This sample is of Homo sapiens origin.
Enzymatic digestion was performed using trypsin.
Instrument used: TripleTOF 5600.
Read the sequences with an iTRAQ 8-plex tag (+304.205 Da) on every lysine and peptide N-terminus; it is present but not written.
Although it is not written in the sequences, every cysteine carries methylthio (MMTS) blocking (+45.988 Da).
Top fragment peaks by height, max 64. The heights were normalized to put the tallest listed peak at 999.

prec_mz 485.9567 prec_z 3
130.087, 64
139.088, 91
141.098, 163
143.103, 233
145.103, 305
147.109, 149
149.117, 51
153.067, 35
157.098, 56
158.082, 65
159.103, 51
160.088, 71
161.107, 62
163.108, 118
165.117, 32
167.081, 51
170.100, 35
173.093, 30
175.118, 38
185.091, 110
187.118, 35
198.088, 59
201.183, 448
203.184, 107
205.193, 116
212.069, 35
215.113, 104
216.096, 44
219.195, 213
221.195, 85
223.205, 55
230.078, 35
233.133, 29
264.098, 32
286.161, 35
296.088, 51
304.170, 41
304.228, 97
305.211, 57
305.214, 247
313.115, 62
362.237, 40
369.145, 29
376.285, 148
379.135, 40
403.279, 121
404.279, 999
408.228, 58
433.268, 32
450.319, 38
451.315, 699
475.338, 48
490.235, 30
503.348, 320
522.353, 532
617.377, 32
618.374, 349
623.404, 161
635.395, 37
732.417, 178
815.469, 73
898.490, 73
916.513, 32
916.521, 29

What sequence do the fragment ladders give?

Precursor neutral mass is 1454.848 Da (m/z 485.9567, charge state 3+).

y ions read from the C-terminal end; the starting point is water plus a proton (19.018):
y1 451.315: +432.297 = K(+304.21)
y2 522.353: +71.038 = A
y3 623.404: +101.051 = T
Final y -> MH+: 832.45 = a gap of unknown composition

The b ions, taken from the N-terminus, build up from a proton (1.007):
b1 404.279: +403.272 = V with the terminal +304.21
b2 503.348: +99.069 = V
b3 618.374: +115.026 = D
b4 732.417: +114.043 = N

b 732.417 plus y 623.404 differs from the neutral mass plus two protons by 101.04 = T

The spectrum matches VVDNTTAK, whose calculated mass is 1454.855 Da.

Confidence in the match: 0.99
Assignments: b1 = 404.28, y1 = 451.32, y2 = 522.35, b3 = 618.37, b2 = 503.35, b4 = 732.42, y3 = 623.40, a1 = 376.29, internal NT-H2O = 198.09, whole tag = 305.21, internal NT = 216.10, internal DN = 230.08, internal TA = 173.09